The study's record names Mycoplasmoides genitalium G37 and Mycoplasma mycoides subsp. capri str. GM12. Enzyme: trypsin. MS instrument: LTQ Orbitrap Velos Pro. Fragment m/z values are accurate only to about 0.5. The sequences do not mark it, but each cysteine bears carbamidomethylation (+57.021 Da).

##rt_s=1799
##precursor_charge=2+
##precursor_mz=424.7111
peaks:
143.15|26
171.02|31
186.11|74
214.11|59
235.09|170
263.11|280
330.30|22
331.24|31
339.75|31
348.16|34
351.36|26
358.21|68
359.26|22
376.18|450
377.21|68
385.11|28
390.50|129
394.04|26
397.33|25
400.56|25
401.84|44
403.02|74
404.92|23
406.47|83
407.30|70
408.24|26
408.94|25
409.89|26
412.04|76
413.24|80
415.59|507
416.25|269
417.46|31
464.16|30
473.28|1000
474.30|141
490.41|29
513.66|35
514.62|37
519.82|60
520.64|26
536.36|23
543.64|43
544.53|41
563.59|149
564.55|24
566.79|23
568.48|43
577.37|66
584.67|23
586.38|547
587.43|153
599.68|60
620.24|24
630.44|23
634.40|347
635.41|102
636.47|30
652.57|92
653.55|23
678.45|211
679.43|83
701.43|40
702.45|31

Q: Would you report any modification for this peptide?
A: No modifications to list.

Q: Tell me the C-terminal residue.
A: K, that is, lysine.

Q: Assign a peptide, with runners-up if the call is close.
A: DFIPNDK
Match confidence: fairly confident

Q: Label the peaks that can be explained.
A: y4 (473.28); y5 (586.38); b2 (263.11); a2 (235.09); a3 (348.16); y3 or b3 (376.18); parent-H2O++ (415.59); y4 isotope (474.30); y5 isotope (587.43)

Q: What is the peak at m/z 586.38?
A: m/z 586.38 is assigned as y5, that is, the last 5 residues (IPNDK), charge 1+.